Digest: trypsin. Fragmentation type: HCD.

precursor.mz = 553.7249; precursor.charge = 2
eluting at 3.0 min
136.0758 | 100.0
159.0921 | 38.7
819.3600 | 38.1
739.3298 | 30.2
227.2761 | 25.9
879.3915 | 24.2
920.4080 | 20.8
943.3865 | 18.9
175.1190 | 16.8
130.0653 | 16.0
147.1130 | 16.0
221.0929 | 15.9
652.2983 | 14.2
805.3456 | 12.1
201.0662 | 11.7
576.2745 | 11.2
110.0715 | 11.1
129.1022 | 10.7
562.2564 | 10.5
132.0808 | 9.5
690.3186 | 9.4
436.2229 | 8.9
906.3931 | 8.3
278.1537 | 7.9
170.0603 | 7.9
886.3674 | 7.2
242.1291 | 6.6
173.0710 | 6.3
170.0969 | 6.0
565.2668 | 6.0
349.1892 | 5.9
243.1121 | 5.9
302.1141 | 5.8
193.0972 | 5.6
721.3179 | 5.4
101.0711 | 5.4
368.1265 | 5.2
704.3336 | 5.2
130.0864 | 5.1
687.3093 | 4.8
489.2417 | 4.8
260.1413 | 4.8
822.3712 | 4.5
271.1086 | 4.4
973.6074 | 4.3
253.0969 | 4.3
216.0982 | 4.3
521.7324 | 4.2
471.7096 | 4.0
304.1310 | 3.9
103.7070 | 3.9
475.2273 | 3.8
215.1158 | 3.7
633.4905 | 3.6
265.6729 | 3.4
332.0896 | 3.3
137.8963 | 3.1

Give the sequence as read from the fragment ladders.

From precursor m/z 553.7249 and charge 2+, the neutral mass comes to 1105.435 Da.

y series, C-terminal end first, starting from the mass of water plus a proton (19.018):
y1 147.1130: +128.0952 = K
y2 278.1537: +131.0407 = M
y3 349.1892: +71.0355 = A
y4 436.2229: +87.0337 = S
y5 565.2668: +129.0439 = E
y6 652.2983: +87.0315 = S
y7 739.3298: +87.0315 = S
y8 886.3674: +147.0376 = M(+15.99)
y9 943.3865: +57.0191 = G
Remaining mass between the last y ion and MH+: 163.06 = Y

b ladder, starting at 1.007 for a proton, read from the N-terminus:
b2 221.0929: +220.0856 = a gap that fits G + Y (order open)
b3 368.1265: +147.0336 = M(+15.99)

The match is YGM[+15.9949]SSESAMK (calculated mass 1105.442 Da).

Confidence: 90%
Identified fragments: 129.1022 is y(1)-H2O, 130.0864 is y(1)-NH3, 136.0758 is imm Y, 147.1130 is y(1), 193.0972 is a(2), 221.0929 is b(2), 260.1413 is y(2)-H2O, 278.1537 is y(2), 304.1310 is b(3)-CH4SO, 349.1892 is y(3), 368.1265 is b(3), 436.2229 is y(4), 521.7324 is precursor-CH4SO²⁺, 565.2668 is y(5), 652.2983 is y(6), 721.3179 is y(7)-H2O, 739.3298 is y(7), 822.3712 is y(8)-CH4SO, 879.3915 is y(9)-CH4SO, 886.3674 is y(8), 943.3865 is y(9)